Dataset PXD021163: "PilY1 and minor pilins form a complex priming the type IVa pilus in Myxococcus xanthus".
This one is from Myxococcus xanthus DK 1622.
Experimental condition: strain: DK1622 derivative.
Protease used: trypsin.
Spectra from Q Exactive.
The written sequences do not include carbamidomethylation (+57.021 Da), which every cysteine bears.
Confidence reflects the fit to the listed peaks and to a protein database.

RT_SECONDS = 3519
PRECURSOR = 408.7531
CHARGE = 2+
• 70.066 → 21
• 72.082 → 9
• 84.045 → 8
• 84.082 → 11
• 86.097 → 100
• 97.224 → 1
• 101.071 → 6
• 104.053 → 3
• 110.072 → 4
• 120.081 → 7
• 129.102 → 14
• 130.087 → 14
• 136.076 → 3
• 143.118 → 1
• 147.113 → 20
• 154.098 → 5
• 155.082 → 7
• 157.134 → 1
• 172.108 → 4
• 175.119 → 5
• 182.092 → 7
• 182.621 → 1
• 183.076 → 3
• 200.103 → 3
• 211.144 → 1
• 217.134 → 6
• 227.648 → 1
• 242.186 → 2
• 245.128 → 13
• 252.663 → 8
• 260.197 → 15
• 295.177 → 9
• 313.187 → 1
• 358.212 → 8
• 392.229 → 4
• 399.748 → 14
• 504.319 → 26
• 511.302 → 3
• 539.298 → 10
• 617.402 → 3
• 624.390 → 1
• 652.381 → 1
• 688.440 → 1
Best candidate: QALPFLK, probability 99%
Molecular formula: C40H65N9O9; Calculated mass: 815.4905 Da; Precursor error: +1.4 ppm; Intensity explained: 88%; Organism: Myxococcus xanthus
Marked peaks:
147.113  y1 +K
260.197  y2 +L
504.319  y4 +PF
252.663  y4^2+
617.402  y5 +L
688.440  y6 +A
200.103  b2 +QA
313.187  b3 +L
129.102  y1-H2O
130.087  y1-NH3
242.186  y2-H2O
182.092  b2-H2O
183.076  b2-NH3
295.177  b3-H2O
392.229  b4-H2O
539.298  b5-H2O
652.381  b6-H2O
101.071  a1
172.108  a2
399.748  prec-H2O^2+
211.144  LP internal
217.134  PF-CO internal
245.128  PF internal
358.212  LPF internal
70.066  imm P
84.045  imm Q-NH3
84.082  imm K-NH3
86.097  imm L/I
120.081  imm F